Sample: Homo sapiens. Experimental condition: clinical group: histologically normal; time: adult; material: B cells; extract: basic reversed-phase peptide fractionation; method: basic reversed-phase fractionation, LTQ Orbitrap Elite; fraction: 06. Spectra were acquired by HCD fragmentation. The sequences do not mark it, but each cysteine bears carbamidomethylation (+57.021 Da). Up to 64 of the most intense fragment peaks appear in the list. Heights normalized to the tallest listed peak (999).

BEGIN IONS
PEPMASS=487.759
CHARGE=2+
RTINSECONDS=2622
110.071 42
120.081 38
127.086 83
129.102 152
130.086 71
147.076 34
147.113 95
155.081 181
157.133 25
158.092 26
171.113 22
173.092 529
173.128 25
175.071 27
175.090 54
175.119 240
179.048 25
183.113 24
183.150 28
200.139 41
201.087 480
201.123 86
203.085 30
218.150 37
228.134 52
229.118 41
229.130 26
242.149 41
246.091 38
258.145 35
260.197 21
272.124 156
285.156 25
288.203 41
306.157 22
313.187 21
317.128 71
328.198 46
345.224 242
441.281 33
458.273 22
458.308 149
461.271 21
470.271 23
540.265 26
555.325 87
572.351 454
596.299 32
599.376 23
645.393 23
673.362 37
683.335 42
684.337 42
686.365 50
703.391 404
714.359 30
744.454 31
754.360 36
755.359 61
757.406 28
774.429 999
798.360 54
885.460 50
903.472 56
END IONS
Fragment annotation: y1 +R at 175.119; y2 +I at 288.203; y3 +G at 345.224; y4 +L at 458.308; y5 +N at 572.351; y6 +M at 703.391; y7 +A at 774.429; y8 +E at 903.472; b2 +AE at 201.087; b3 +A at 272.124; y1-NH3 at 158.092; y3-NH3 at 328.198; y4-NH3 at 441.281; y5-NH3 at 555.325; y6-NH3 at 686.365; y7-NH3 at 757.406; y8-H2O at 885.460; a2 at 173.092; int LG at 171.113; int AM-CO at 175.090; int NL-CO at 200.139; int AM at 203.085; int NL at 228.134; int MN at 246.091; int NLG at 285.156; int AMN at 317.128
Proposed peptide: AEAMNLGIR, 0.99
Calculated monoisotopic mass: 973.5015 Da
Source protein: 3-hydroxyisobutyrate dehydrogenase, mitochondrial (HIBADH, P31937)
Residues: 224-232
Protein's organism: Homo sapiens
Neutral mass: 973.503 Da
Residues whose order the peaks leave open: none